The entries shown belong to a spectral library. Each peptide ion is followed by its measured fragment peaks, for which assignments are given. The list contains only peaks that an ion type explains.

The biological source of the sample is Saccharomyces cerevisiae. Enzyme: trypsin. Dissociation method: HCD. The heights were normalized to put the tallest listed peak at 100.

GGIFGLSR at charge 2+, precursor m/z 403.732
	(112.087 2) Imm-R-NH3
	(115.051 3) b2
	(120.081 66) Imm-F
	(143.118 5) GI-CO internal
	(158.093 6) y1-NH3
	(171.114 2) GI internal
	(175.120 17) y1
	(200.140 4) a3
	(201.124 2) LS internal
	(205.098 3) FG internal
	(228.135 14) b3
	(233.166 24) IF-CO internal
	(245.125 11) y2-NH3
	(261.161 3) IF internal
	(262.152 9) y2
	(290.168 3) y5++
	(358.212 2) y3-NH3
	(375.235 7) y3
	(414.249 2) y4-H2O
	(415.230 3) y4-NH3
	(432.258 70) y4
	(561.314 3) y5-H2O
	(562.305 5) y5-NH3
	(579.327 100) y5
	(692.414 4) y6
Conf.: 99%

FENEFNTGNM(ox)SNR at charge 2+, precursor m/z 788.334
	(102.056 11) Imm-E
	(120.082 100) Imm-F
	(226.083 24) EN-H2O internal
	(244.094 25) EN internal
	(249.125 51) a2
	(277.121 34) b2
	(376.197 14) y3
	(391.165 26) b3
	(520.212 20) b4
	(630.302 33) y6-CH4SO
	(694.303 33) y6
	(795.343 28) y7
	(845.390 37) y8-CH4SO
	(909.397 34) y8
	(992.460 30) y9-CH4SO
	(1056.447 24) y9
	(1235.545 24) y11-CH4SO
Conf.: 99%

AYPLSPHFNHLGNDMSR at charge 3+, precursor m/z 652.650
	(110.072 52) Imm-H
	(120.081 14) Imm-F
	(136.076 100) Imm-Y
	(175.120 32) y1
	(183.150 38) PL-CO internal
	(201.124 15) LS internal
	(207.113 57) a2
	(211.146 17) PL internal
	(393.195 14) y3
	(664.306 26) y11++
	(679.287 44) y6
	(712.833 40) y12++
	(756.351 33) y13++
	(792.368 23) y7
	(812.897 12) y14++
	(861.415 24) y15++
	(929.428 11) y8
	(1043.478 18) y9
	(1173.522 16) y10-NH3
Conf.: 99%

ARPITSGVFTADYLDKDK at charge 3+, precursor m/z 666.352
	(120.081 100) Imm-F
	(129.103 68) y1-H2O
	(130.087 21) y1-NH3
	(136.076 75) Imm-Y
	(147.113 63) y1
	(244.126 9) y2-H2O
	(390.236 14) y3
	(505.262 16) y4
	(618.346 12) y5
	(649.327 89) y11-NH3++
	(683.388 56) b7
	(754.459 43) a8
	(781.414 19) y6
	(782.455 89) b8
	(896.434 33) y7
	(929.524 21) b9
	(967.477 23) y8
	(1068.532 25) y9
	(1215.609 15) y10
Conf.: 99%

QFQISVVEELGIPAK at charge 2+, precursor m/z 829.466
	(101.071 39) a1
	(102.055 27) Imm-E
	(120.081 18) Imm-F
	(129.103 22) y1-H2O
	(130.086 15) y1-NH3
	(147.114 39) y1
	(218.151 11) y2
	(248.141 29) a2
	(259.108 14) b2-NH3
	(315.204 100) y3
	(386.184 20) b3-H2O
	(387.168 66) b3-NH3
	(404.195 33) b3
	(485.313 12) y5
	(500.255 10) b4-NH3
	(856.481 15) y8
	(955.548 27) y9
	(1054.621 13) y10
	(1141.648 39) y11
	(1212.639 12) b11-H2O
	(1254.748 8) y12
	(1255.743 12) y12 isotope
Conf.: 99%

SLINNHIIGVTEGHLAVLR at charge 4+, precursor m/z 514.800
	(102.056 8) Imm-E
	(110.072 40) Imm-H
	(173.129 100) a2
	(175.119 14) y1
	(201.124 18) b2
	(354.733 6) y6++
	(458.311 18) y4
	(479.238 10) INNH internal
	(498.294 6) y9++
	(571.396 19) y5
	(632.880 4) y12++
	(765.478 9) y7
	(894.514 5) y8
	(995.568 6) y9
Conf.: 99%